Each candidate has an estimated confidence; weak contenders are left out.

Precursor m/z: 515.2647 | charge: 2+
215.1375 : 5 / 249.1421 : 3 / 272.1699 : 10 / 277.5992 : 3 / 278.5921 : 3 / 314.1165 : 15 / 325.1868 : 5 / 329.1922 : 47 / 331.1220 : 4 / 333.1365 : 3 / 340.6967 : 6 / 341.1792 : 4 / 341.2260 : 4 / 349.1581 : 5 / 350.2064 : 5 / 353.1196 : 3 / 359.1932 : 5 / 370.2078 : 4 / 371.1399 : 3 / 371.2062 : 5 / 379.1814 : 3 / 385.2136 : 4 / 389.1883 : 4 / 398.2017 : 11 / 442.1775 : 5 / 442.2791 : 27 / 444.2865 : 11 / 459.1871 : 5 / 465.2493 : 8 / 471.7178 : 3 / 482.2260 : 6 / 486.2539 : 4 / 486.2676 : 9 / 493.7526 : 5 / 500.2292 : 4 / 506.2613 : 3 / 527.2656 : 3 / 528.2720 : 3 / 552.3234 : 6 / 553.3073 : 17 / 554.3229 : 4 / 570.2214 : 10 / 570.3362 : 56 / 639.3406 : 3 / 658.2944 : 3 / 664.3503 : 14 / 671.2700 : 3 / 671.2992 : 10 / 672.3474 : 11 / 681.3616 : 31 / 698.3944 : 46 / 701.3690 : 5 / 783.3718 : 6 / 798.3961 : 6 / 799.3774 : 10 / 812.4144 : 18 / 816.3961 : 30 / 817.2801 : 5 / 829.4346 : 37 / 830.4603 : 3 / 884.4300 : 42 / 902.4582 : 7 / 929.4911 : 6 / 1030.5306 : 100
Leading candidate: EAMQQLGPR (prob. 0.99)
PTMs: none; Molecular formula: C42H72N14O14S; Precursor mass error: +7.3 ppm; Explained intensity: 42%; Backbone bonds with an ion: 6 of 8; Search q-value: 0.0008; Source protein: Protein tyrosine phosphatase CtpA (ctpA, A0A0H3C5L5); Species: Caulobacter vibrioides; Order not shown by the fragments: E1-A2, P8-R9
Fragment assignments:
m/z 570.34: y5
m/z 329.19: y3
m/z 698.39: y6
m/z 829.43: y7
m/z 681.36: y6-NH3
m/z 442.28: y4
m/z 812.41: y7-NH3
m/z 553.31: y5-NH3
m/z 314.12: b3-H2O
m/z 272.17: y2
m/z 442.18: b4-H2O
m/z 370.21: int. QQL
m/z 506.26: precursor-H2O++
Probably mixed in: TLDRWPDK [z=2] - b2 215.14, y3 359.19, b4 486.27, b5 672.35, y5 701.37, y6 816.40, b7 884.43

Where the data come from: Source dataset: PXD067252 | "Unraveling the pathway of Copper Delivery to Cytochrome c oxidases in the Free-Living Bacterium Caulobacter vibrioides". Species sampled: Caulobacter vibrioides NA1000. Experimental condition: strain: NA1000; material: whole cells. Protein cleavage by trypsin. Instrument of acquisition: timsTOF Pro.